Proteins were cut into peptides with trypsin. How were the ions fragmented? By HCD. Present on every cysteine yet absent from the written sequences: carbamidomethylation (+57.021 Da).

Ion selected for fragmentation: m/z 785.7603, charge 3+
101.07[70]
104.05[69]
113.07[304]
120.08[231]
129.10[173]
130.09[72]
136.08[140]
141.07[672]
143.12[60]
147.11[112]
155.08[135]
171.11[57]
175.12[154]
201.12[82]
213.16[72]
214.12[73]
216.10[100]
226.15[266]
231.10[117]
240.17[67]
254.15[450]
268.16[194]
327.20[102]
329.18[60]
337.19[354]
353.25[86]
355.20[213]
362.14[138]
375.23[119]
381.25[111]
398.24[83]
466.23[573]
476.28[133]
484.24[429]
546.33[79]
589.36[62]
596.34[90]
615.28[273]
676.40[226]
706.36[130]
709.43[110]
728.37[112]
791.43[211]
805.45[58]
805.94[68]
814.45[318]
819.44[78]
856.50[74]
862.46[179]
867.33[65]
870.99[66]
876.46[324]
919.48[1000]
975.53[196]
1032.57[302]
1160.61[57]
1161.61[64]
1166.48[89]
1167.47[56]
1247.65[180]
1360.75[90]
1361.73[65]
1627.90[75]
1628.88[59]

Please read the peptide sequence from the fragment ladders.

A neutral mass of 2354.259 Da follows from the precursor at m/z 785.7603 with charge 3+.

In the y series, reading runs from the C-terminus and begins at water plus a proton (19.018):
y1 175.12: +156.10 = R
y3 375.23: +200.11 = maybe L/I + S, or T + V; order not shown
y4 476.28: +101.05 = T
y5 589.36: +113.08 = L/I
y6 676.40: +87.04 = S
y7 791.43: +115.03 = D
y8 862.46: +71.03 = A
y9 919.48: +57.02 = G
y10 1032.57: +113.09 = L/I
y12 1247.65: +215.08 = maybe N + T, or Q + S; order not shown
y13 1360.75: +113.10 = L/I
y? 1627.90: +267.15 = an unassigned stretch
From the final y ion to the whole peptide (MH+): 727.37 = an unassigned stretch

Series: b; read from: N-terminus; start: a proton (1.007):
b1 141.07: +140.06 = P with the terminal +43.01
b2 254.15: +113.08 = L/I
b3 355.20: +101.05 = T
b4 484.24: +129.04 = E
b5 615.28: +131.04 = M
b6 728.37: +113.09 = L/I

So far the sequence reads [+43.0058]-PLTEML<gap 267.15>L<gap 215.08>LGADSLT<gap 200.11>R, with masses in place of the unread parts. I and L are not distinguished.

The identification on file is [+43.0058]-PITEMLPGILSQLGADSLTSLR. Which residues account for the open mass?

The gap of 267.15 is PGI, calculated 267.158.
The gap of 215.08 is SQ, calculated 215.091.
The gap of 200.11 is SL, calculated 200.116.
Its calculated mass is 2354.252 Da, and the precursor gives 2354.259.

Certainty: near certain
Marked peaks: 175.12 (y1); 375.23 (y3); 476.28 (y4); 589.36 (y5); 676.40 (y6); 791.43 (y7); 862.46 (y8); 919.48 (y9); 1032.57 (y10); 1247.65 (y12); 1360.75 (y13); 1627.90 (y16); 814.45 (y16^2); 870.99 (y17^2); 141.07 (b1); 254.15 (b2); 355.20 (b3); 484.24 (b4); 615.28 (b5); 728.37 (b6); 805.45 (y16-H2O^2); 805.94 (y16-NH3^2); 337.19 (b3-H2O); 466.23 (b4-H2O); 113.07 (a1); 226.15 (a2); 327.20 (a3); 143.12 (internal GI-CO); 155.08 (internal PG); 171.11 (internal GI); 201.12 (internal LS); 216.10 (internal SQ); 231.10 (internal TE); 268.16 (internal LPG); 329.18 (internal LSQ); 362.14 (internal TEM); 381.25 (internal LPGI); 596.34 (internal PGILSQ); 101.07 (Imm-Q); 104.05 (Imm-M)